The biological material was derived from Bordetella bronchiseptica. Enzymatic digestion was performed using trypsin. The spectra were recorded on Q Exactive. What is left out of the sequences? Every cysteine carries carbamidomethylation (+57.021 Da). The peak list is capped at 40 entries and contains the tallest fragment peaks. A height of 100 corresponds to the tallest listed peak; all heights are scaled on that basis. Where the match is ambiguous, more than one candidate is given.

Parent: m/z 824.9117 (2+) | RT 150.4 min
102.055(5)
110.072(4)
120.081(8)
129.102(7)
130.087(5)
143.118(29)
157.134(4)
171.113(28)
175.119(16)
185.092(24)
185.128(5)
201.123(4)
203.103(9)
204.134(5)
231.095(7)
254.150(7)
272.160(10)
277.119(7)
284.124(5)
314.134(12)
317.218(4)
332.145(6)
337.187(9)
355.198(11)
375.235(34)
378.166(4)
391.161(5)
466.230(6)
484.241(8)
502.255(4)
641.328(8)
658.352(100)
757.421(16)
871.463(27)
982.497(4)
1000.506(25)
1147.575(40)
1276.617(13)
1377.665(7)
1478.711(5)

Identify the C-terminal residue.
The residue is arginine (R).

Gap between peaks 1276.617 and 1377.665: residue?
The gap comes to 101.048. The residue that fits is threonine (T), residue mass 101.048.

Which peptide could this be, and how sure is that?
1. AVTTEFENVPADSLR	high

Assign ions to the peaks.
102.055 is imm. E, 120.081 is imm. F, 143.118 is a2, 171.113 is b2, 175.119 is y1, 185.092 is TT-H2O internal, 201.123 is VT internal, 203.103 is TT internal, 231.095 is TE internal, 254.150 is b3-H2O, 272.160 is b3, 277.119 is EF internal, 284.124 is PAD internal, 314.134 is TTE-H2O internal, 332.145 is TTE internal, 355.198 is b4-H2O, 375.235 is y3, 378.166 is TEF internal, 391.161 is FEN internal, 484.241 is b5-H2O, 502.255 is b5, 641.328 is y6-NH3, 658.352 is y6, 757.421 is y7, 871.463 is y8, 982.497 is y9-H2O, 1000.506 is y9, 1147.575 is y10, 1276.617 is y11, 1377.665 is y12, 1478.711 is y13